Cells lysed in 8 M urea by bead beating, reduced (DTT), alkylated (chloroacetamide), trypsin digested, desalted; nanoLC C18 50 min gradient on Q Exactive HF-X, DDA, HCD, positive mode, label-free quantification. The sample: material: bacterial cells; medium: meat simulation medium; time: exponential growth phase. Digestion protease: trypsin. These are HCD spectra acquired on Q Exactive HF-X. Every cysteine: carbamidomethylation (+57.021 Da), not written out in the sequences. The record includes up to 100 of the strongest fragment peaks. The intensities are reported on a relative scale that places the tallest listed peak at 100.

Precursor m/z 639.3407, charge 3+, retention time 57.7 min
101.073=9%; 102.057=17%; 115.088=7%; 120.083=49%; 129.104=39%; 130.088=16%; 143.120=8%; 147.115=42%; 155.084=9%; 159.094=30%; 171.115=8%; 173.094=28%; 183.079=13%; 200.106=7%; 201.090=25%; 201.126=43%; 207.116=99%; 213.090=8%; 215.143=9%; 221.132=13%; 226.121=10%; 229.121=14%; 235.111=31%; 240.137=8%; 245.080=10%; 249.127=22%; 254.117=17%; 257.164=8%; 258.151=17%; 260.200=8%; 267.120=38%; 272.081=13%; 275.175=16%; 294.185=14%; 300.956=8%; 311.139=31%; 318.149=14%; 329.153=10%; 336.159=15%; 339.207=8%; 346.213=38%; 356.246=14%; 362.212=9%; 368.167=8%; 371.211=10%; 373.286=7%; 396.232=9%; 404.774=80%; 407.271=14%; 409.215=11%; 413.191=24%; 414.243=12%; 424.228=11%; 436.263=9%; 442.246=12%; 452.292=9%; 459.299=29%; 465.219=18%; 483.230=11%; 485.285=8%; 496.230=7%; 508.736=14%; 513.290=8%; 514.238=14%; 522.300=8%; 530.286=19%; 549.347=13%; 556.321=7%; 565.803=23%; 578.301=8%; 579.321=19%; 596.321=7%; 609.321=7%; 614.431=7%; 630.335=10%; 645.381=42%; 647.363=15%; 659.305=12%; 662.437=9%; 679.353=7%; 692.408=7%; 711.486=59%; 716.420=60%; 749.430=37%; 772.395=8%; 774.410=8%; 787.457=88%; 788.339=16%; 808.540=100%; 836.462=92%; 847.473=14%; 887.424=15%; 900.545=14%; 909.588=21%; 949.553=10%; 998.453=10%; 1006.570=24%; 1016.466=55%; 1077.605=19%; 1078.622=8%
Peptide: DIKQATDDEIAAWLAQK
Certainty: 0.99
Could also be: none found
Bonds covered: 12 of 16
Neutral mass: 1915.000 Da
Labelled peaks: 101.073: immonium Q, 102.057: immonium E, 129.104: y1-18, 130.088: y1-17, 147.115: y1, 159.094: immonium W, 201.126: a2, 229.121: b2, 257.164: y2-18, 258.151: y2-17, 275.175: y2, 339.207: b3-18, 346.213: y3, 371.211: int(AWL), 459.299: y4, 508.736: b9^2, 556.321: b5, 645.381: y5, 716.420: y6, 772.395: b7, 787.457: y7, 887.424: b8, 900.545: y8, 998.453: b9-18, 1016.466: b9